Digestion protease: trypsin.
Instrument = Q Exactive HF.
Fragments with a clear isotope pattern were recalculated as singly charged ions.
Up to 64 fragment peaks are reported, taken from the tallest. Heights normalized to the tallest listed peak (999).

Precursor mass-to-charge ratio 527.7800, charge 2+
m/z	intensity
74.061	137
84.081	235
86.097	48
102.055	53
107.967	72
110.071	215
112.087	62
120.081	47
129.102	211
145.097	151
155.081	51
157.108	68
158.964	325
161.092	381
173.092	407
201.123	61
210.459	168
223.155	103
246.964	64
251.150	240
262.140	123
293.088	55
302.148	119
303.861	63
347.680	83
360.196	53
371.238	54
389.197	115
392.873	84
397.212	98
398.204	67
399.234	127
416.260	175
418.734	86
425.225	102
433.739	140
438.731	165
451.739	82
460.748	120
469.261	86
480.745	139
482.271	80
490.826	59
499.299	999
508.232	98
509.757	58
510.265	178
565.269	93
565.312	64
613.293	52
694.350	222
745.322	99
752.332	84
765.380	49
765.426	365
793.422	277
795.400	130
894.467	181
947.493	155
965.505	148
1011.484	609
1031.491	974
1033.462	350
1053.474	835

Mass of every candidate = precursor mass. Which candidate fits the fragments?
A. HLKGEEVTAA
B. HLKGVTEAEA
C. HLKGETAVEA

The answer is A.

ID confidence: 0.99
Fragment matches: y2 = 161.092; y3 = 262.140; b2 = 251.150; b5 = 565.312; b6 = 694.350; b6^2+ = 347.680; b7 = 793.422; b7^2+ = 397.212; b8 = 894.467; b9 = 965.505; b8-18^2+ = 438.731; b9-18 = 947.493; a2 = 223.155; a7 = 765.426; immonium T = 74.061; immonium K-17 = 84.081; immonium L/I = 86.097; immonium E = 102.055; immonium H = 110.071